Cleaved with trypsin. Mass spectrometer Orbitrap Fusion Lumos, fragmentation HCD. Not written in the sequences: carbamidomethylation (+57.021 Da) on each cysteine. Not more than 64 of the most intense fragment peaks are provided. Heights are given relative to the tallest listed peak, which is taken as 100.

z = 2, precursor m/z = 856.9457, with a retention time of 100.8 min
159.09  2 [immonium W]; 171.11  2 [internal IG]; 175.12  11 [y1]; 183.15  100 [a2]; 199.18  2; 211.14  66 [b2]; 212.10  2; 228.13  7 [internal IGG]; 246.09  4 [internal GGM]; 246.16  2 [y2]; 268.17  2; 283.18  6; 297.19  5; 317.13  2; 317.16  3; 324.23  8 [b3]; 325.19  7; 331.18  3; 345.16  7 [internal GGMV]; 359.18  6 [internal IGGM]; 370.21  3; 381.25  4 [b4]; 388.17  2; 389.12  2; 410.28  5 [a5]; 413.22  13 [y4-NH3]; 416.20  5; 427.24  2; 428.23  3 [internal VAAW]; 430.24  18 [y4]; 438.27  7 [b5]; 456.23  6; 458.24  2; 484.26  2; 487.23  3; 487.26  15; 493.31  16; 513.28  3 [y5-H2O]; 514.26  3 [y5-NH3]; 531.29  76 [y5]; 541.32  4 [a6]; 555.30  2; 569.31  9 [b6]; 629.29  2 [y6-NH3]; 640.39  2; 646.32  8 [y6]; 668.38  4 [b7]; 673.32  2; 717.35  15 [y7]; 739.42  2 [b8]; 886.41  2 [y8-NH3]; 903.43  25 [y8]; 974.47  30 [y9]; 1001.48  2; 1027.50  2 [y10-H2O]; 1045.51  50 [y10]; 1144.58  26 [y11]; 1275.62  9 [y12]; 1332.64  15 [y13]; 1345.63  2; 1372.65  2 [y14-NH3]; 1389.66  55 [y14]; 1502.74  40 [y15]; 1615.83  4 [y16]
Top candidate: PIIGGMVAAWADTPSAR
Match confidence: 99%
Next best: none close
Modified residues: none
Formula: C76H121N21O22S
Theoretical neutral mass: 1711.8716 Da
Share of listed intensity explained: 87%
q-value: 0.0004